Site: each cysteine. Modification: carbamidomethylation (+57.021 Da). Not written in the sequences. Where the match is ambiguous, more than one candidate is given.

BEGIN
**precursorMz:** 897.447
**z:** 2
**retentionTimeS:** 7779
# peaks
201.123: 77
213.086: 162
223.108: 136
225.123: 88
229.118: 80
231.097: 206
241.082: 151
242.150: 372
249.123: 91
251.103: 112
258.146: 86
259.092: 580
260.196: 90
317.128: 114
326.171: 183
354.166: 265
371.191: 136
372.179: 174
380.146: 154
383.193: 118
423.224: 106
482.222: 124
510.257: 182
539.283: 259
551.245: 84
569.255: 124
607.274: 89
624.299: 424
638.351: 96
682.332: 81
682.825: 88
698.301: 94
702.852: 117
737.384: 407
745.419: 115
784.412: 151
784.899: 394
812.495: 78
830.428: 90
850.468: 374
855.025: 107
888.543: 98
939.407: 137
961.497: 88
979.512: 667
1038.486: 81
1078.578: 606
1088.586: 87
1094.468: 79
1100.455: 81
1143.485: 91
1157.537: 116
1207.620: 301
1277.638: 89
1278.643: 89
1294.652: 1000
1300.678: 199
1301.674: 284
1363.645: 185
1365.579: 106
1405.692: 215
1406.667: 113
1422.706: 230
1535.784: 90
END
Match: EELQSQ[Deamidated]VELLNSFEK
Est. probability: 0.99
PTMs: deamidation on Q6
Elemental formula: C78H124N18O30
Calculated mass: 1792.8731 Da
Observed mass: 1792.879 Da
Order taken from the database: F13-K15
Assigned peaks: 1294.652 = y11+, 979.512 = y8+, 1078.578 = y9+, 259.092 = b2+, 624.299 = y5+, 737.384 = y6+, 850.468 = y7+, 242.150 = internal LQ, 1207.620 = y10+, 354.166 = b3-H2O+, 1422.706 = y12+, 1405.692 = y12-NH3+, 231.097 = a2+, 510.257 = y4+, 372.179 = b3+, 241.082 = b2-H2O+, 371.191 = internal ELQ, 569.255 = b5-H2O+, 482.222 = b4-H2O+, 702.852 = y12-H2O++, 423.224 = y3+, 698.301 = b6-H2O+, 1535.784 = y13+, 607.274 = y5-NH3+, 1278.643 = y11-NH3+ M+1, 1277.638 = y11-NH3+, 961.497 = y8-H2O+, 258.146 = y2-H2O+, 229.118 = internal Q[Deamidated]V, 201.123 = internal Q[Deamidated]V-CO

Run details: organism=Homo sapiens. Sample details: run type: fraction series; material: cell lysate tryptic digest; method: 2D SCX-RP UHPLC-MS/MS, long gradients; fraction: SCX 10 mM salt step. The sample was digested using trypsin. Precursors were fragmented using HCD.